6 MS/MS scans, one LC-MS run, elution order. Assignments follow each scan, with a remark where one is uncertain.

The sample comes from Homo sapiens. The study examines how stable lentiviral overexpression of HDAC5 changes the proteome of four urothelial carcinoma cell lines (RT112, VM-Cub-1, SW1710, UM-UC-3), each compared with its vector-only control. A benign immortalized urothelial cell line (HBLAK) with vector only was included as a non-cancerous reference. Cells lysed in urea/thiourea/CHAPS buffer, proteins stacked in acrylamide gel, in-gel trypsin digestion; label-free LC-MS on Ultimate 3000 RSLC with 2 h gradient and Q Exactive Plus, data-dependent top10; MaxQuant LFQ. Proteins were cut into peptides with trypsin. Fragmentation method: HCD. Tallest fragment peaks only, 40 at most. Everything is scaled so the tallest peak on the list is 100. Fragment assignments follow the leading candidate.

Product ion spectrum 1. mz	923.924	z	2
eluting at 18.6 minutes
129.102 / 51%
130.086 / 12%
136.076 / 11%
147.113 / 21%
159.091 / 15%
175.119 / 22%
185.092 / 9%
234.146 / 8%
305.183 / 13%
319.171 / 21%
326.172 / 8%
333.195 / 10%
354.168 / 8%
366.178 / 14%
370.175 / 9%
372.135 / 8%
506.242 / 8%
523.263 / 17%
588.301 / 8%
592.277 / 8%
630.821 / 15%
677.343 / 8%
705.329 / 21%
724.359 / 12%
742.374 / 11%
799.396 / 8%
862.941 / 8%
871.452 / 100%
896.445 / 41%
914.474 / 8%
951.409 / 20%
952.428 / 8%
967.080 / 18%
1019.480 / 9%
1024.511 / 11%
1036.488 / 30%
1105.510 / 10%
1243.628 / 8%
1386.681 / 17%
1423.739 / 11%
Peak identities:
147.113	y1
234.146	y2
305.183	y3
588.301	y6
742.374	y8
799.396	y9
896.445	y10
1024.511	y12
1386.681	y15
951.409	b9
129.102	y1-H2O
130.086	y1-NH3
724.359	y8-H2O
372.135	b3-H2O
705.329	b15-H2O 2+
Proposed peptide: [+57.0215]-ATC[+57.0215]APQHGAPGPGPADASK (0.70)

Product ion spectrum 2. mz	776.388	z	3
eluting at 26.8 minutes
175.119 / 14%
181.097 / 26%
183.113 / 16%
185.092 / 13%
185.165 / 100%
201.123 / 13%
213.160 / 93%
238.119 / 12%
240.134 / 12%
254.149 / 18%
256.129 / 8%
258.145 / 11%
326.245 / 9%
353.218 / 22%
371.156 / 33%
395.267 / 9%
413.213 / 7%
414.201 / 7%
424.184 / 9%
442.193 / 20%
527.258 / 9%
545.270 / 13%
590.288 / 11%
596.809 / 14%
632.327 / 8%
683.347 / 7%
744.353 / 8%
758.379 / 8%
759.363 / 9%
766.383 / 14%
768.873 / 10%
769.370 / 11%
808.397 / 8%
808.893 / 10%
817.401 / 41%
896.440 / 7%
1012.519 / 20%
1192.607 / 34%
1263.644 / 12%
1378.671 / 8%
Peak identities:
175.119	y1
1192.607	y9
596.809	y9 2+
1263.644	y10
768.873	b13 2+
769.370	b13 2+ isotope
Proposed peptide: LEVNM[+15.9949]QAMKAQFERDLQTR isolated at M+3 (0.40) or LEVNMQAM[+15.9949]KAQFERDLQTR isolated at M+3 (0.15) or LEVN[+0.9840]MQAM[+15.9949]KAQFERDLQTR isolated at M+2 (0.05)

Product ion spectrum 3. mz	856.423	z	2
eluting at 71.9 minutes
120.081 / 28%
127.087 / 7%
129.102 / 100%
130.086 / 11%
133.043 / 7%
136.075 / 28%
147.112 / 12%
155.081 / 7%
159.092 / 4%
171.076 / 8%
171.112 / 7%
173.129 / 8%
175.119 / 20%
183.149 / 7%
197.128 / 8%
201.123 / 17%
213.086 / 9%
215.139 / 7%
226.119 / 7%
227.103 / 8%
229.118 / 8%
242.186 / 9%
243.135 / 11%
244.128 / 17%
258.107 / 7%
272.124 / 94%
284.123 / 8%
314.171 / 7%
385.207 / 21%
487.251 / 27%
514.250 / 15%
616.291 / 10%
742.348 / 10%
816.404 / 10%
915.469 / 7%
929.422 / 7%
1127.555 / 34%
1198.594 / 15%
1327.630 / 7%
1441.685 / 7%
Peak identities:
147.112	y1
487.251	y5
616.291	y6
816.404	y8
915.469	y9
1127.555	y11
1198.594	y12
1327.630	y13
272.124	b2
385.207	b3
514.250	b4
130.086	y1-NH3
129.102	a1
244.128	a2
127.087	int GP-CO
155.081	int GP
173.129	int SL-CO
201.123	int SL
213.086	int PD
215.139	int IE-CO
227.103	int PE
229.118	int DI
243.135	int IE
284.123	int APD
314.171	int IEA
Proposed peptide: [+57.0215]-VDIEAPDVSLEGPEGK (0.75)

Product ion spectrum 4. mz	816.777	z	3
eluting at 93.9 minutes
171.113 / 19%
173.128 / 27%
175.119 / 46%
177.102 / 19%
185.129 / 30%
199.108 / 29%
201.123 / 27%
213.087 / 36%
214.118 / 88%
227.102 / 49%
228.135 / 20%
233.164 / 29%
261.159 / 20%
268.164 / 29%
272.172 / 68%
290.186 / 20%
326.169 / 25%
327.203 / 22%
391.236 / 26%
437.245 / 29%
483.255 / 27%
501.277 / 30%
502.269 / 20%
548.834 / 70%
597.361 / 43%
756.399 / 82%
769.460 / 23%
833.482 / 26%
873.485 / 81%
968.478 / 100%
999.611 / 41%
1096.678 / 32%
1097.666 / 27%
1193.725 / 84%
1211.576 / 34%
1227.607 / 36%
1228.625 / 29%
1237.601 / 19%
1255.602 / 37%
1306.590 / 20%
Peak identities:
999.611	y9
548.834	y10 2+
1193.725	y11
597.361	y11 2+
756.399	b6
968.478	b8
1255.602	b10
1237.601	b10-H2O
1227.607	a10
326.169	int PEV
Proposed peptide: [+57.0215]-VREVSQPDWTPPPEVTLVLTK (0.30)

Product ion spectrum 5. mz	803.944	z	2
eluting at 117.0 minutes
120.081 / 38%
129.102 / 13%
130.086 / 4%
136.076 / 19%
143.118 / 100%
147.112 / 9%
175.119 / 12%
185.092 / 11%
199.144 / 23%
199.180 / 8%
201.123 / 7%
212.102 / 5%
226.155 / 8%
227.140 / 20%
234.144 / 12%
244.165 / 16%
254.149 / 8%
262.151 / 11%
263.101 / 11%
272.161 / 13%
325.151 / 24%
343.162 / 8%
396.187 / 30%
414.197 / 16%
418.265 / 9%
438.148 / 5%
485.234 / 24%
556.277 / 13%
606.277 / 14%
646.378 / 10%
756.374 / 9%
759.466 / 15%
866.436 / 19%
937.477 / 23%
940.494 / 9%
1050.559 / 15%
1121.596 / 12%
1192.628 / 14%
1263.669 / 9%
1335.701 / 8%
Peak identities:
147.112	y1
234.144	y2
418.265	y4
646.378	y6
759.466	y7
1335.701	y12
272.161	b2
129.102	y1-H2O
130.086	y1-NH3
254.149	b2-H2O
143.118	a1
244.165	a2
120.081	immonium F
Proposed peptide: [+57.0215]-LTTDFNVIVEALSK (0.35)

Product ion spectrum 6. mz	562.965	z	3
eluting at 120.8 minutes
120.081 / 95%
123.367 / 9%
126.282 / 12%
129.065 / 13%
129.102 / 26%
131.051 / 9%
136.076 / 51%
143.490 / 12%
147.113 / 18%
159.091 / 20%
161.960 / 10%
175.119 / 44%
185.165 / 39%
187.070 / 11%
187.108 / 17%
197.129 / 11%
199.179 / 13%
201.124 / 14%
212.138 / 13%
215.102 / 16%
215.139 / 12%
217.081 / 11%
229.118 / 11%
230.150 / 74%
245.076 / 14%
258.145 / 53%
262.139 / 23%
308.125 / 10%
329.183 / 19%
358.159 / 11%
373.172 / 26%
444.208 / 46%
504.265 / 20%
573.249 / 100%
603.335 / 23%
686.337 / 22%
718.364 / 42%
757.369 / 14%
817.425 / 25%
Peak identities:
147.113	y1
262.139	y2
504.265	y4
603.335	y5
718.364	y6
817.425	y7
258.145	b2
329.183	b3
444.208	b4
573.249	b5
686.337	b6
757.369	b7
129.102	y1-H2O
373.172	y3-H2O
230.150	a2
187.070	int AD
187.108	int VD-CO
215.102	int VD
217.081	int DE-CO
245.076	int DE
358.159	int DEL
Proposed peptide: [+57.0215]-SLADELALVDVLEDK (0.75)